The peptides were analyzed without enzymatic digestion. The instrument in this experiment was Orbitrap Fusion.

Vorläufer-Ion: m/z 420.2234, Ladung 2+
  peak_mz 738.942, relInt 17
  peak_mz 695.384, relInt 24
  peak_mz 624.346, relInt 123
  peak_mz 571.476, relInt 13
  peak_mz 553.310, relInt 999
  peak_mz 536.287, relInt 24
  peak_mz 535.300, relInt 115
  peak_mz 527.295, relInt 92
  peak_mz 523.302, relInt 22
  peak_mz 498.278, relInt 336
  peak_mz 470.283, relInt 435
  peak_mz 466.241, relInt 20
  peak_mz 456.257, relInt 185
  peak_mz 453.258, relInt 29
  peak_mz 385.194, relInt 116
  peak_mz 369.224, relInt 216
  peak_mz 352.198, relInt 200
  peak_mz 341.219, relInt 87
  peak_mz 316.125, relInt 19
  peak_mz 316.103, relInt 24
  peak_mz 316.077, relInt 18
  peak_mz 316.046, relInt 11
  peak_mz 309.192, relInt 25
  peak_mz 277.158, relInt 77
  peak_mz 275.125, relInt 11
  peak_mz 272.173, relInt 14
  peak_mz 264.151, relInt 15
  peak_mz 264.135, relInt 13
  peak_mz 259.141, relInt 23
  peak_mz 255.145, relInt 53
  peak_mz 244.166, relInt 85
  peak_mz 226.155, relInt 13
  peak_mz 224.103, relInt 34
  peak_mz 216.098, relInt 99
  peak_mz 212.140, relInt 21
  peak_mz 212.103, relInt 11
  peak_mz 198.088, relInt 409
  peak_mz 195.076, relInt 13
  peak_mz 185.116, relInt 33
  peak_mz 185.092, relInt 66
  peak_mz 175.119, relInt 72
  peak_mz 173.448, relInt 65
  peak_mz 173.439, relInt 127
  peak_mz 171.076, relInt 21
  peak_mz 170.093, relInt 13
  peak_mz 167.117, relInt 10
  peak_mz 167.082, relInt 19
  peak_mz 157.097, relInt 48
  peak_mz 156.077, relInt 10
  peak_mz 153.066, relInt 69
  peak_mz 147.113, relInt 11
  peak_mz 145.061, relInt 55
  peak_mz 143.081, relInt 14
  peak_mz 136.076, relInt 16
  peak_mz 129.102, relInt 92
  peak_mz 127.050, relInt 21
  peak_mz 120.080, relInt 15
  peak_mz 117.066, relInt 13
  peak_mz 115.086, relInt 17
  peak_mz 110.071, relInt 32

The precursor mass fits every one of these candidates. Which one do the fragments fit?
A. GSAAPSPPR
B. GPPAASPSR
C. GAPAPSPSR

Answer: A
Matched ions (b and y): 10 for A, 2 for B and 1 for C.

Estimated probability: 99%
Peak assignments:
mz,ion
115.086,int. AA-CO
117.066,a_2
127.050,b_2-H2O
143.081,int. AA
145.061,b_2
157.097,int. PS-CO
167.082,int. PS-H2O
175.119,y_1
185.092,int. PS
198.088,b_3-H2O
216.098,b_3
255.145,y_2-NH3
272.173,y_2
277.158,y_5²⁺
352.198,y_3-NH3
369.224,y_3
456.257,y_4
535.300,y_5-H2O
536.287,y_5-NH3
553.310,y_5
624.346,y_6
695.384,y_7